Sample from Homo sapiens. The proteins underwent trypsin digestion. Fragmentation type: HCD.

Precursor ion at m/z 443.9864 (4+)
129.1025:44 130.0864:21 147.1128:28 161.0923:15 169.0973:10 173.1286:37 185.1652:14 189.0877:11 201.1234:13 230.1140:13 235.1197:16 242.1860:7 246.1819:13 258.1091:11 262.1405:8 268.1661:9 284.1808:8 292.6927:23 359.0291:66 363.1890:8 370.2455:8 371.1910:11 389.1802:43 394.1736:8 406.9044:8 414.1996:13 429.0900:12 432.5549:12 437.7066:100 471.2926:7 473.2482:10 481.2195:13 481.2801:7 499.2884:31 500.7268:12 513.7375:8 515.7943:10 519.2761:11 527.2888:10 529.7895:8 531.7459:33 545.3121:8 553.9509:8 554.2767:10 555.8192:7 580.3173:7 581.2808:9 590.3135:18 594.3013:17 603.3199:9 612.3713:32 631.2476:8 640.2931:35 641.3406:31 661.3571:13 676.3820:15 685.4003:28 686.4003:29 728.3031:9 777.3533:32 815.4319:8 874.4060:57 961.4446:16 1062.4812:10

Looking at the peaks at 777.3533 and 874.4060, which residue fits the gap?
A gap of 97.0527 fits proline (P), residue mass 97.0528.

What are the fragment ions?
- y1-H2O, 129.1025
- y1-NH3, 130.0864
- y1, 147.1128
- internal TS-CO, 161.0923
- internal VT-CO, 173.1286
- internal TS, 189.0877
- internal VT, 201.1234
- internal QE-CO, 230.1140
- internal PH, 235.1197
- b2, 242.1860
- internal QE, 258.1091
- y2, 262.1405
- y3, 363.1890
- b3, 370.2455
- internal QEL, 371.1910
- y6(2+), 389.1802
- y7(2+), 437.7066
- a4, 471.2926
- y8(2+), 481.2195
- b4-H2O, 481.2801
- b4, 499.2884
- y9(2+), 531.7459
- y14(3+), 553.9509
- y10(2+), 581.2808
- b5, 612.3713
- y5, 640.2931
- internal PHNYTD, 728.3031
- y6, 777.3533
- y7, 874.4060
- y8, 961.4446
- y9, 1062.4812

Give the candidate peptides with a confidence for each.
  LKQELVTSPHNYTDK, probability 0.99

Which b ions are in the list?
b2, b3, b4 and b5.

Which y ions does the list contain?
y1, y2, y3, y5, y6, y7, y8, y9, y10 and y14.